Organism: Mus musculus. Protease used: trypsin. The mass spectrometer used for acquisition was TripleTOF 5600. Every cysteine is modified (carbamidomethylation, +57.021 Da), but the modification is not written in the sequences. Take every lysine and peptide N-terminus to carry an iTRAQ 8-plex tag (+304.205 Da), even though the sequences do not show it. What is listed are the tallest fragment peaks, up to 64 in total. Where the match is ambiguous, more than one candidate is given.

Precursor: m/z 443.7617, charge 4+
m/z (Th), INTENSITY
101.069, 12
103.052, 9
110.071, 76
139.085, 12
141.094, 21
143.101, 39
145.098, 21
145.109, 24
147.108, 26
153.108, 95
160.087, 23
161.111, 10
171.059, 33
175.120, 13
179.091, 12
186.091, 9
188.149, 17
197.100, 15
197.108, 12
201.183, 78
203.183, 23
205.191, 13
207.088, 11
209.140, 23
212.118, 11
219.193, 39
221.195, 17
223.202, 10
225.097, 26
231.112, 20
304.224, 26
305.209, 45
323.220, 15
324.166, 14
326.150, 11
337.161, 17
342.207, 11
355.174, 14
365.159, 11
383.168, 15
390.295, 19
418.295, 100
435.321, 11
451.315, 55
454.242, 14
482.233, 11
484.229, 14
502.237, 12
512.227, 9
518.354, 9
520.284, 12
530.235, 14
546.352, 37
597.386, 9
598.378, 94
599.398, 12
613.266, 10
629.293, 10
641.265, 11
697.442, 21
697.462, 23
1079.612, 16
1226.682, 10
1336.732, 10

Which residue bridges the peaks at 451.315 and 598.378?
The distance between the peaks is 147.063, which fits the residue mass of phenylalanine (F), 147.068.

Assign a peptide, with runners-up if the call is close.
  LQFGTSHVFK 0.99

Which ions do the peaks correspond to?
{"b1": 418.295, "y2": 598.378, "imm. H": 110.071, "y1": 451.315, "b2": 546.352, "y3": 697.462, "a1": 390.295, "y7": 1079.612, "int GTSH": 383.168, "int SHV": 324.166, "imm. Q": 101.069, "y9-H2O": 1336.732, "y8": 1226.682, "a2": 518.354}

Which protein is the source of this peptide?
Afadin (Afdn, Q9QZQ1), residues 489 to 498.

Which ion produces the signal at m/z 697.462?
What appears at m/z 697.462 is y3, namely the last 3 residues (VFK), charge 1+.

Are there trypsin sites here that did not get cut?
Missed sites: 0.